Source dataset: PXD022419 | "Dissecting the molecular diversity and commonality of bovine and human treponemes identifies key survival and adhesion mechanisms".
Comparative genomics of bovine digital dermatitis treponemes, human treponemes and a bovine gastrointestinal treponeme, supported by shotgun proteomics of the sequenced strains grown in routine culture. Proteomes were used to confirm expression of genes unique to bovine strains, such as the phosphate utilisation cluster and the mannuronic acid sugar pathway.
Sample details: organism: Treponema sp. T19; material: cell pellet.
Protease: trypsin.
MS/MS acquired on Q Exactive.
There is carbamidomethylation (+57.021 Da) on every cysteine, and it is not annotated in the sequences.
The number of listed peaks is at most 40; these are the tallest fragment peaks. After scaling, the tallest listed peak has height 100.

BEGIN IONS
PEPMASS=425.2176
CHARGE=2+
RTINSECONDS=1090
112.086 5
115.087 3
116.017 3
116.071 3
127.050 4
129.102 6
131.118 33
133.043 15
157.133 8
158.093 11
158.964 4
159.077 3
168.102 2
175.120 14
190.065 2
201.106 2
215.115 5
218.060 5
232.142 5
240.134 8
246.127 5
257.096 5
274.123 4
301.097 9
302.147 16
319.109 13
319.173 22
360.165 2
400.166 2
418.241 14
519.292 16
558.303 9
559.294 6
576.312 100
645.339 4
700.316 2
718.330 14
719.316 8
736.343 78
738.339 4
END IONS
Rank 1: ICGTVSGR, 0.99
Modifications: only the fixed ones
Chemical formula: C33H60N12O12S
Calculated monoisotopic mass: 848.4174 Da
Error: +3.8 ppm
Share of listed intensity explained: 79%
Bonds covered: 7 of 7
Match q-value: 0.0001
From protein: Flavin reductase like domain-containing protein (HMPREF9195_00691, A0AA87TFD9)
Residues: 97-104
Precursor neutral mass: 848.421 Da
Stretches of unproven order: none
Ion assignments: 576.312 y6, 736.343 y7, 319.173 y3, 519.292 y5, 302.147 y3-NH3, 133.043 C(cam) immonium, 718.330 y7-H2O, 175.120 y1, 418.241 y4, 319.109 int(CGT), 158.093 y1-NH3, 558.303 y6-H2O, 301.097 int(CGT-H2O), 719.316 y7-NH3, 218.060 int(CG), 246.127 a2, 112.086 R-NH3 immonium, 215.115 y2-NH3, 232.142 y2, 274.123 b2, 159.077 int(GT), 360.165 y7-NH3++, 190.065 int(CG-CO)